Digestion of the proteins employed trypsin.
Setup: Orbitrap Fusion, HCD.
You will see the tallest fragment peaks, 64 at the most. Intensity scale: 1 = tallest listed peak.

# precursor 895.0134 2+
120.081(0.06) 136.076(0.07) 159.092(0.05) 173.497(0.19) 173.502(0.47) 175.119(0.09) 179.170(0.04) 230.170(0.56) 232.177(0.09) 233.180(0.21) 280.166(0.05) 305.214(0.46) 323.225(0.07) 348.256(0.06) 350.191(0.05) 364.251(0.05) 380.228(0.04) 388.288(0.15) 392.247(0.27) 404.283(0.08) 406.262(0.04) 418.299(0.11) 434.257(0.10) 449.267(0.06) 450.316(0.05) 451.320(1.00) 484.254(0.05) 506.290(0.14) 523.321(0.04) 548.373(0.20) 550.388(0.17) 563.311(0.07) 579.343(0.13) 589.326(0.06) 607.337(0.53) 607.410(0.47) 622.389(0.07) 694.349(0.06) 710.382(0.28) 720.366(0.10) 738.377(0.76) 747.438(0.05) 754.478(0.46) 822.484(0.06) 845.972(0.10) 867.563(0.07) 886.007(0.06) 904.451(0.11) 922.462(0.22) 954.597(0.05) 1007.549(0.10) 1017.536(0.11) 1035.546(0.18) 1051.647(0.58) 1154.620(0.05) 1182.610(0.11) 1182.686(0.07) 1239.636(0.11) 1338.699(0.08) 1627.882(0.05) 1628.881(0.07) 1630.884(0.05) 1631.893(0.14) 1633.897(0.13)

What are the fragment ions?
451.320: y1 +K(+304.21)
550.388: y2 +V
607.410: y3 +G
754.478: y4 +F
867.563: y5 +I
954.597: y6 +S
1051.647: y7 +P
1182.686: y8 +M
392.247: b1 +(+304.21)-S
449.267: b2 +G
506.290: b3 +G
607.337: b4 +T
738.377: b5 +M
922.462: b7 +PS
1035.546: b8 +I
1182.610: b9 +F
1239.636: b10 +G
1338.699: b11 +V
589.326: b4-H2O
720.366: b5-H2O
904.451: b7-H2O
1017.536: b8-H2O
364.251: a1
579.343: a4
710.382: a5
1007.549: a8
1154.620: a9
886.007: precursor-H2O++
120.081: imm F
305.214: intact tag

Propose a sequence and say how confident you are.
- (+304.21)-SGGTMPSIFGVK(+304.21) (very high)

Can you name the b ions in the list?
b1, b2, b3, b4, b5, b7, b8, b9, b10 and b11.

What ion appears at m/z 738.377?
The identity of the m/z 738.377 peak is b5: the first 5 residues (SGGTM), charge 1+.

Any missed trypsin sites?
Zero missed sites.